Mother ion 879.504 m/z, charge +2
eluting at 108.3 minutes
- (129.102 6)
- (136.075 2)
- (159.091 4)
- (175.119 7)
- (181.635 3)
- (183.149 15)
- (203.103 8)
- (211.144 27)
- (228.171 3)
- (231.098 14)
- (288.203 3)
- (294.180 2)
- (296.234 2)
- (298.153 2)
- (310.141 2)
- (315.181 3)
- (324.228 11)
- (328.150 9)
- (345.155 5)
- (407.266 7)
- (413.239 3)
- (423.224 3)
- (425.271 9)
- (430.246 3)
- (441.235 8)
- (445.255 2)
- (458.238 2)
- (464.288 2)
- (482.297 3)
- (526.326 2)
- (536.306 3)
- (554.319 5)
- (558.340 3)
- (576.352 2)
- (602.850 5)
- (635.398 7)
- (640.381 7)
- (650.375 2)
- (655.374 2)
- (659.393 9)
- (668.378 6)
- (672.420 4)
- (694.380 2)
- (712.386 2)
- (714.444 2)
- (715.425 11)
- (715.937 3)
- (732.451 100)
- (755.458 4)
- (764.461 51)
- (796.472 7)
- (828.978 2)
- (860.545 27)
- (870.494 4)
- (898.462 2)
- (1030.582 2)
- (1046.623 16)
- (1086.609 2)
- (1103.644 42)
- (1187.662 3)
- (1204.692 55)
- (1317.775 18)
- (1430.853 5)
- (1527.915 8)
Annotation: y1 +R 175.12; y2 +I 288.20; y5 +PLH 635.40; y6 +P 732.45; y7 +K 860.55; y8 +W 1046.62; y9 +G 1103.64; y10 +T 1204.69; y10^2+ 602.85; y11 +L 1317.78; y11^2+ 659.39; y12 +L 1430.85; y12^2+ 715.94; y13 +P 1527.92; y13^2+ 764.46; y14^2+ +E 828.98; b2 +TE 231.10; b3 +P 328.15; b4 +L 441.24; b5 +L 554.32; b7 +TG 712.39; b8 +W 898.46; y6-NH3 715.43; y10-NH3 1187.66; y13-H2O^2+ 755.46; b3-H2O 310.14; b4-H2O 423.22; b5-H2O 536.31; b7-H2O 694.38; a2 203.10; a4 413.24; a5 526.33; parent-H2O^2+ 870.49; PL-CO internal 183.15; PL internal 211.14; WK internal 315.18; PLL internal 324.23; TGW internal 345.16; PPLH internal 445.26; LTGW internal 458.24; PLLTG internal 482.30; PPLHI internal 558.34; PLLTGW internal 668.38; imm(W) 159.09
Sequences that fit:
1. TEPLLTGWKPPLHIR (near certain, 99%)
Theoretical neutral mass: 1756.9988 Da
Intensity explained: 88%
Bonds covered: 12 of 14
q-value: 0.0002
From protein: DEAD-box ATP-dependent RNA helicase 35 (RH35, Q9LU46)
Location: 104-118
Neutral mass: 1756.993 Da
Stretches of unproven order: P11-H13

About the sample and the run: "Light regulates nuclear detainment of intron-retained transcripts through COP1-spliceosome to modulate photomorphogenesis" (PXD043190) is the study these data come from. Taxonomy: Arabidopsis thaliana. Sample details: genotype: DCS2 overexpression (YFP tag); treatment: immunoprecipitation bait DCS2 (YFP tag). Proteolysis was carried out with trypsin. Spectra from Orbitrap Fusion, fragmentation method HCD.